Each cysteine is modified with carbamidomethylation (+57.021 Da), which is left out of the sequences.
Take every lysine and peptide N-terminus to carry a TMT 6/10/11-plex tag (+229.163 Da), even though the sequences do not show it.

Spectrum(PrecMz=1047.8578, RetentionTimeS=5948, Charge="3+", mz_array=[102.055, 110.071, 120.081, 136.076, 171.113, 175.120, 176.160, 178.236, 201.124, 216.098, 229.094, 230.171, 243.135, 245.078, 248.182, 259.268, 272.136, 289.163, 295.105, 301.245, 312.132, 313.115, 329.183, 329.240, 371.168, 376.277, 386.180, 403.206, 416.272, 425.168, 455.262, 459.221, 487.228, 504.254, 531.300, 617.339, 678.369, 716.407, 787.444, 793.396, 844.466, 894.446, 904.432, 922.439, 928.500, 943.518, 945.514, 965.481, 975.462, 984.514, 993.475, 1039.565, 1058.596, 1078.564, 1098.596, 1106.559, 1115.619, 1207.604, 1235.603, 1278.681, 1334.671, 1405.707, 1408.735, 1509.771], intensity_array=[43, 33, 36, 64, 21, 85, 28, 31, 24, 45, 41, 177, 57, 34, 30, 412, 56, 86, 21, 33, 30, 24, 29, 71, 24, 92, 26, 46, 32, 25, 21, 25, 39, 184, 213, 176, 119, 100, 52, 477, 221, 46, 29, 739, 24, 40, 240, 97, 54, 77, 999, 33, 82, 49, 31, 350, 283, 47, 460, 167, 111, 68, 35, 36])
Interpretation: VSDFDEALEVANNTEYGLTGAVITNNR (confidence 99%)
PTMs: only the fixed ones
Mass error: +1.6 ppm
Share of listed intensity explained: 86%
From protein: 1-pyrroline-5-carboxylate dehydrogenase 2 (putC, P94391)
Protein positions: 427-453
Organism: Bacillus subtilis
Precursor neutral mass: 3140.552 Da
Marked peaks:
175.120  y1
289.163  y2
403.206  y3
504.254  y4
617.339  y5
716.407  y6
787.444  y7
844.466  y8
945.514  y9
1058.596  y10
1115.619  y11
1278.681  y12
329.240  b1
416.272  b2
531.300  b3
678.369  b4
793.396  b5
922.439  b6
993.475  b7
1106.559  b8
1235.603  b9
1334.671  b10
1405.707  b11
272.136  y2-NH3
386.180  y3-NH3
487.228  y4-NH3
1098.596  y11-NH3
904.432  b6-H2O
975.462  b7-H2O
301.245  a1
894.446  a6
965.481  a7
1078.564  a8
1207.604  a9
171.113  internal VA
216.098  internal NT
229.094  internal NN
243.135  internal LE
245.078  internal DE
329.183  internal ITN
102.055  imm. E
120.081  imm. F
136.076  imm. Y
230.171  cleaved tag

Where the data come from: Sampled organism(s): Bacillus subtilis PY79. Recorded for this sample: strain: PY79; material: mature spores; extract: high pH reversed-phase peptide fraction; fraction: 3. The digest was prepared with trypsin. The experiment used Orbitrap Fusion as its mass spectrometer.